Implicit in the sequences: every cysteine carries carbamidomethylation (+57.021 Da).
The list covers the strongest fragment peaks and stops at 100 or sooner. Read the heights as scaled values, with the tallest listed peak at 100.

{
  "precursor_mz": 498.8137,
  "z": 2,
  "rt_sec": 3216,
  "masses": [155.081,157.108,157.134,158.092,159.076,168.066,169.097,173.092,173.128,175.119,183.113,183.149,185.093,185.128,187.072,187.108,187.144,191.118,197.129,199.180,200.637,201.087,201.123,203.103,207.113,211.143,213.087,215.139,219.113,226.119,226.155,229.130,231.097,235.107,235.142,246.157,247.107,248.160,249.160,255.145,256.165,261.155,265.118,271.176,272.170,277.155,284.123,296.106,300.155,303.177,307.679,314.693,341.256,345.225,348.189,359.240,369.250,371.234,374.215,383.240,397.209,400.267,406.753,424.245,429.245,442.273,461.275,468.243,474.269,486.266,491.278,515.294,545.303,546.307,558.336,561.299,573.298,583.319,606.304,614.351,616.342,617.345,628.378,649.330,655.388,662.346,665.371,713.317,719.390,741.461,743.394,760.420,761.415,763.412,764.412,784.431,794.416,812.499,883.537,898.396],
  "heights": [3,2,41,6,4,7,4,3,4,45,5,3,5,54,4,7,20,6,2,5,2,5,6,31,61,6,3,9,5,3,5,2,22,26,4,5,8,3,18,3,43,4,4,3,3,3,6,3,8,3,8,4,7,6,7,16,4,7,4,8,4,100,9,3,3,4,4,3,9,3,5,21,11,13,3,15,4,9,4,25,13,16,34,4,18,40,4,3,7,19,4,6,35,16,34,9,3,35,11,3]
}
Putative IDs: {"LAALIDPKR": 0.99}
Theoretical neutral mass: 995.6128 Da; Mass error: +0.1 ppm; Bonds covered: 7 of 8; Observed mass: 995.613 Da
Annotation:
157.11  y1-H2O
157.13  a2
158.09  y1-NH3
175.12  y1
185.13  b2
256.17  b3
314.69  y5++
341.26  a4
369.25  b4
371.23  y6++
383.24  y3-NH3
400.27  y3
406.75  y7++
442.27  y8++
515.29  y4
628.38  y5
741.46  y6
812.50  y7
883.54  y8
Apparently also in the isolation window: TEFAAEVAR (2+), giving b2 231.10, y2 246.16, y3 345.23, y4 474.27, y5 545.30, y6 616.34, y7 763.41

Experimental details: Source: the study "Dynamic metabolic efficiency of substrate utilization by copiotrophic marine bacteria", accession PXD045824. The study covers Alteromonas macleodii and Ruegeria pomeroyi DSS-3. Conditions of this sample: strain: DSS-3; material: cells; medium: glucose + acetate. Cleavage enzyme: trypsin. Mass spectrometer: Orbitrap Fusion.